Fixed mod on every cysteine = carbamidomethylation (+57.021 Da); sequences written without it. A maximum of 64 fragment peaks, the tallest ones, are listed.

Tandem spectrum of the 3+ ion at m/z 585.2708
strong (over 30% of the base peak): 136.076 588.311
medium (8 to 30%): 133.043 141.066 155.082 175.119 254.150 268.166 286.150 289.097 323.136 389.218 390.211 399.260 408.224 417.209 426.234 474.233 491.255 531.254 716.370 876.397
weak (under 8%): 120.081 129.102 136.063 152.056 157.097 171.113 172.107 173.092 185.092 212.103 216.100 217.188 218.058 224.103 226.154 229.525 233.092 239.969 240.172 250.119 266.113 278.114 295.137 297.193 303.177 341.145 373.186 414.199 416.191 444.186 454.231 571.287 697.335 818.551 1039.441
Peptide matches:
- (+26)-GGLYGGPSYCGAPTSQR - probable
Bond coverage: 12 of 16
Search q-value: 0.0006
Observed mass: 1752.791 Da
Residues whose order the peaks leave open: G1-G2, P7-Y9, G11-A12
Peaks accounted for: 175.119 [y1+]; 303.177 [y2+]; 390.211 [y3+]; 491.255 [y4+]; 588.311 [y5+]; 716.370 [y7+]; 876.397 [y8+]; 141.066 [b2+]; 254.150 [b3+]; 417.209 [b4+]; 474.233 [b5+]; 531.254 [b6+]; 286.150 [y2-NH3+]; 373.186 [y3-NH3+]; 571.287 [y5-NH3+]; 697.335 [b8-H2O+]; 226.154 [a3+]; 389.218 [a4+]; 155.082 [int GP]; 157.097 [int PS-CO]; 171.113 [int GL]; 185.092 [int PS]; 212.103 [int GGP]; 216.100 [int SQ]; 218.058 [int CG]; 278.114 [int YGG]; 289.097 [int CGA]; 414.199 [int PTSQ]; 133.043 [immonium C(cam)]; 136.076 [immonium Y]

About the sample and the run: Digestion enzyme: trypsin. The instrument was Q Exactive HF.